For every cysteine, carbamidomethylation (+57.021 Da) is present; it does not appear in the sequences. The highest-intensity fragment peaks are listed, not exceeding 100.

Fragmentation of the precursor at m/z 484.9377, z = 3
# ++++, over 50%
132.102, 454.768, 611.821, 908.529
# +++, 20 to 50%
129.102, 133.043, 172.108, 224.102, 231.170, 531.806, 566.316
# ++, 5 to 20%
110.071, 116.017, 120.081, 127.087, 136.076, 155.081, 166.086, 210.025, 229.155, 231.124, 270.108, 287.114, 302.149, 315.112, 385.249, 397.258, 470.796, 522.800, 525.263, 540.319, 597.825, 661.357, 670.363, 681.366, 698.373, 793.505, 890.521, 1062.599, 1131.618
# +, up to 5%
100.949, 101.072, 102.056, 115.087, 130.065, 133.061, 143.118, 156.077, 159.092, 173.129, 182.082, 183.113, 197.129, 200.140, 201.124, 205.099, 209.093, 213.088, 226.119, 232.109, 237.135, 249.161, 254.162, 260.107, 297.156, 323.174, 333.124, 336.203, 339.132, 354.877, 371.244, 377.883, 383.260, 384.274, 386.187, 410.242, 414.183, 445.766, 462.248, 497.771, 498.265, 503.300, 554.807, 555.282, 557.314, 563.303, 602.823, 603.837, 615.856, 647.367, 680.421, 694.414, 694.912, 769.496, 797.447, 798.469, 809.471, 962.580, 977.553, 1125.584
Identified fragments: [(132.102, "y1+ +L"), (231.170, "y2+ +V"), (384.274, "b3+ +VKR"), (680.421, "b7+"), (793.505, "b8+ +L"), (397.258, "b8++"), (908.529, "b9+ +D"), (454.768, "b9++"), (503.300, "b10++ +P"), (1062.599, "b11+ +G"), (531.806, "b11++"), (611.821, "b12++ +C"), (661.357, "b13++ +V"), (890.521, "b9-H2O+"), (445.766, "b9-H2O++"), (522.800, "b11-H2O++"), (602.823, "b12-H2O++"), (127.087, "int(PG-CO)"), (155.081, "int(PG)"), (213.088, "int(DP)"), (226.119, "int(PGA)"), (232.109, "int(CV-CO)"), (254.162, "int(RP)"), (260.107, "int(CV)"), (270.108, "int(DPG)"), (297.156, "int(PGAA)"), (315.112, "int(PGC)"), (410.242, "int(PGAAL)"), (414.183, "int(PGCV)"), (525.263, "int(PGAALD)"), (133.043, "imm(C(cam))")]
Plausible peptides:
1) VKRPGAALDPGCVL (99%)
Formula: C63H109N19O18S
Calculated monoisotopic mass: 1451.7919 Da
Precursor mass error: -0.4 ppm
Matched intensity: 56%
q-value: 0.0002
Protein: Acetyl-CoA carboxylase 1 (ACACA, Q13085)
Location: 802-815

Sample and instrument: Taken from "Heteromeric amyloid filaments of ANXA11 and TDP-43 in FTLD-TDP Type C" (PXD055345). Biological source: Homo sapiens. Sample details: material: prefrontal cortex, sarkosyl-insoluble filament extract; clinical group: FTLD-TDP type C; extract: sarkosyl-insoluble, chymotrypsin digest; fraction: 4. The sample was digested using chymotrypsin. The spectra come from Q Exactive Plus, and fragmentation was by HCD.